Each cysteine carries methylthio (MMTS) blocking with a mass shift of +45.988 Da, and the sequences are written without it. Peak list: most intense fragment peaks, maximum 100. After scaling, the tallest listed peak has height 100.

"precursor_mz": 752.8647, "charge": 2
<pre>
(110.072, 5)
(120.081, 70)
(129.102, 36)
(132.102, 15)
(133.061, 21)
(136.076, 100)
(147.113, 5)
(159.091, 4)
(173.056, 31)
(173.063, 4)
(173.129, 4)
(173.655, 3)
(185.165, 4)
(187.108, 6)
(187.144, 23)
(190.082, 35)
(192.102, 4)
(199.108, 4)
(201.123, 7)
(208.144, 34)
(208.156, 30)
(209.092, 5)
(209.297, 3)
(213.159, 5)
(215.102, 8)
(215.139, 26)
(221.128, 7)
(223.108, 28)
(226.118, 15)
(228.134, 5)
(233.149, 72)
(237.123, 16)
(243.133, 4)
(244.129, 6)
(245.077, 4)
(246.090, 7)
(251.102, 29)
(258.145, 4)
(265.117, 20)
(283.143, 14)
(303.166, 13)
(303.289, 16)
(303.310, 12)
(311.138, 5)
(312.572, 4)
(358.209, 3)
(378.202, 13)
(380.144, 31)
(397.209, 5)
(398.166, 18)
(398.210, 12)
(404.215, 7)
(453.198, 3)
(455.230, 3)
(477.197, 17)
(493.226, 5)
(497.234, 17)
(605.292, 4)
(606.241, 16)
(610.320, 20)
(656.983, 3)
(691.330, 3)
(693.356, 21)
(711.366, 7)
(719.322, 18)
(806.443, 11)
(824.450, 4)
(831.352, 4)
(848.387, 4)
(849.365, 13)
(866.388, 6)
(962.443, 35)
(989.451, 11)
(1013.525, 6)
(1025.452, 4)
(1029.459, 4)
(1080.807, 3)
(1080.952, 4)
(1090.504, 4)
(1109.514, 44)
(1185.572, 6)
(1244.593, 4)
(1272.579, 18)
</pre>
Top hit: DKPTYDEIFYTL, almost certain, 98%
Chemical formula: C71H101N13O23; Monoisotopic mass: 1503.7133 Da; Precursor error: +1.0 ppm; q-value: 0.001; Protein match: EH domain-containing protein 1 (Ehd1, Q9WVK4); Residues: 444-455; Protein's organism: Mus musculus; Cleavage: one end was not made by the enzyme
Ions assigned:
| m/z | ion |
|---|---|
| 120.081 | imm F |
| 132.102 | y1 |
| 136.076 | imm Y |
| 215.139 | y2-18 |
| 226.118 | b2-18 |
| 233.149 | y2 |
| 244.129 | b2 |
| 378.202 | y3-18 |
| 380.144 | int. TYD |
| 477.197 | int. PTYD |
| 605.292 | b5 |
| 606.241 | int. PTYDE |
| 719.322 | int. PTYDEI |
| 831.352 | b7-18 |
| 849.365 | b7 |
| 962.443 | b8 |
| 1109.514 | b9 |
| 1272.579 | b10 |

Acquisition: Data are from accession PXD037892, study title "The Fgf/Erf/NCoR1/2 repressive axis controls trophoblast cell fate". Organism: Mus musculus. The sample: strain: TSGFP trophoblast stem cell line; material: trophoblast stem cells; genotype: Tbl1x-3xFlag overexpression; treatment: PD0325901; dose: 3 µM; extract: anti-FLAG co-immunoprecipitation of nuclear extract, on-bead digest; method: Q Exactive HF. The protein sample was treated with trypsin for digestion. Fragmented by HCD.